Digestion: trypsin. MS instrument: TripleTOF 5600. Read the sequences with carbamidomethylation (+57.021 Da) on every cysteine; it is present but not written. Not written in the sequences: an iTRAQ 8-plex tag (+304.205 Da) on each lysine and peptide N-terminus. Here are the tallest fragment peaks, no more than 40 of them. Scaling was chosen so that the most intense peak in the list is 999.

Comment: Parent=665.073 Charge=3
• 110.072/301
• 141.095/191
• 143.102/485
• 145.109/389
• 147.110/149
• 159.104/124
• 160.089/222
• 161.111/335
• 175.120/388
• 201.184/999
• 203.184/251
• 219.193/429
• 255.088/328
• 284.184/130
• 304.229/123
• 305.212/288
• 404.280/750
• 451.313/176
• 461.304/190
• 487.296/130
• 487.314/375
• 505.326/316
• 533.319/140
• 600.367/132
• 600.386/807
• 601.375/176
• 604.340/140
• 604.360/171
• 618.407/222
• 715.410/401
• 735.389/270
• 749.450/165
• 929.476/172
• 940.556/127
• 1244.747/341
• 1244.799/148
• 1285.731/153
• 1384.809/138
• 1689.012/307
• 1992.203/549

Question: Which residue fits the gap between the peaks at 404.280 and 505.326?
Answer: The gap equals 101.046 and corresponds to threonine (T), which has a residue mass of 101.048.

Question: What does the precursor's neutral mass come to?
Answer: It is 1992.197 Da, since (m/z − 1.00728) × 3 gives that value.

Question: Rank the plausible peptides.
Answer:
1) VTIMPKDIQLAR - firm

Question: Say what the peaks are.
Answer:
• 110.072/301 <?>
• 141.095/191 <?>
• 143.102/485 <?>
• 145.109/389 <?>
• 147.110/149 <?>
• 159.104/124 <?>
• 160.089/222 <?>
• 161.111/335 <?>
• 175.120/388 <y1>
• 201.184/999 <?>
• 203.184/251 <?>
• 219.193/429 <?>
• 255.088/328 <?>
• 284.184/130 <?>
• 304.229/123 <?>
• 305.212/288 <tag ion>
• 404.280/750 <b1>
• 451.313/176 <?>
• 461.304/190 <?>
• 487.296/130 <y4>
• 487.314/375 <b2-H2O>
• 505.326/316 <b2>
• 533.319/140 <?>
• 600.367/132 <?>
• 600.386/807 <y5>
• 601.375/176 <?>
• 604.340/140 <?>
• 604.360/171 <?>
• 618.407/222 <b3>
• 715.410/401 <y6>
• 735.389/270 <?>
• 749.450/165 <b4>
• 929.476/172 <?>
• 940.556/127 <?>
• 1244.747/341 <y8>
• 1244.799/148 <?>
• 1285.731/153 <?>
• 1384.809/138 <?>
• 1689.012/307 <?>
• 1992.203/549 <?>